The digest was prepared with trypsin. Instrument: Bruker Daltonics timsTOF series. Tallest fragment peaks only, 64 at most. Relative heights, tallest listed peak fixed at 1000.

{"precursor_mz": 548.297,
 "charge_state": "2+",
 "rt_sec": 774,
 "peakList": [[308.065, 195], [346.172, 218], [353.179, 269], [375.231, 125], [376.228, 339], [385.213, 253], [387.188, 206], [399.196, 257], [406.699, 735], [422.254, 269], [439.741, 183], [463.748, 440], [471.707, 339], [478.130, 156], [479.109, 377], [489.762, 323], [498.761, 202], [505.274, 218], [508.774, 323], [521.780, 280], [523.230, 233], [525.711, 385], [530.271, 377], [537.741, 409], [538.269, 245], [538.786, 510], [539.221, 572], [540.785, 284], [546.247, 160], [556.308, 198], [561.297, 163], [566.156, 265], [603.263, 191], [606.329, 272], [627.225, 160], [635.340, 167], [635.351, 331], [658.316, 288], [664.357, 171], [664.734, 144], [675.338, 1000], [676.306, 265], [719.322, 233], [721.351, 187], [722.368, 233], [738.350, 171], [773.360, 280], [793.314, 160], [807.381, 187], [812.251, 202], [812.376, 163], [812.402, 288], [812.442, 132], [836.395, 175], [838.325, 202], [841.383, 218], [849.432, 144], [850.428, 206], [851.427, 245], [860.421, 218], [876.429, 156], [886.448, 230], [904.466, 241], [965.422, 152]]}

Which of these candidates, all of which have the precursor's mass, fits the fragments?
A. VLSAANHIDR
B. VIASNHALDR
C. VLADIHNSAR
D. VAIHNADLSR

VAIHNADLSR (D). The b and y ion matches total 2 for A, 3 for B, 4 for C and 8 for D.

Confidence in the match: 99%
Fragment assignments:
| m/z | ion |
|---|---|
| 375.231 | y3 |
| 406.699 | y7++ |
| 489.762 | y9-H2O++ |
| 498.761 | y9++ |
| 561.297 | y5 |
| 606.329 | b6 |
| 658.316 | y6-NH3 |
| 675.338 | y6 |
| 721.351 | b7 |
| 812.402 | y7 |